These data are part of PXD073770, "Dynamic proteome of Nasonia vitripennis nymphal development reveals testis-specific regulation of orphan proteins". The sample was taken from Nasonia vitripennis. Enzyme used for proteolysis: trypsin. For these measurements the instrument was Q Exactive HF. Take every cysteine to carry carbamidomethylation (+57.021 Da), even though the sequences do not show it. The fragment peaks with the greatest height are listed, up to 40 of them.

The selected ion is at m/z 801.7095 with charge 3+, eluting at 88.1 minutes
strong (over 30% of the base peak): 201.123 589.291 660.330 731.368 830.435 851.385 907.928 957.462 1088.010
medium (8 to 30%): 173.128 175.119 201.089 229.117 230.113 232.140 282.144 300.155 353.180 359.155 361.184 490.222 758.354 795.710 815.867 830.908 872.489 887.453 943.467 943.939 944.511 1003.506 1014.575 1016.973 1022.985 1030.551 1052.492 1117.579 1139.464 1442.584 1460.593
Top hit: SAAEMVLADDNFSSIVAAVEEGR, carrying a sodium ion in place of a proton (+21.982 Da) at an undetermined site
Assignment confidence: 90%
Organism: Nasonia vitripennis
Precursor neutral mass: 2402.107 Da
Peak annotations: 173.128 -> internal SI-CO, 175.119 -> y1, 201.123 -> internal SI, 229.117 -> internal VE, 230.113 -> b3, 232.140 -> y2, 300.155 -> internal LAD, 359.155 -> b4, 361.184 -> y3, 490.222 -> y4, 589.291 -> y5, 660.330 -> y6, 731.368 -> y7, 758.354 -> y14(2+), 795.710 -> p-H2O(3+), 815.867 -> y15(2+), 830.435 -> y8, 851.385 -> y16(2+), 907.928 -> y17(2+), 957.462 -> y18(2+), 1022.985 -> y19(2+), 1030.551 -> y10, 1117.579 -> y11, 1139.464 -> b11, 1442.584 -> b14-H2O, 1460.593 -> b14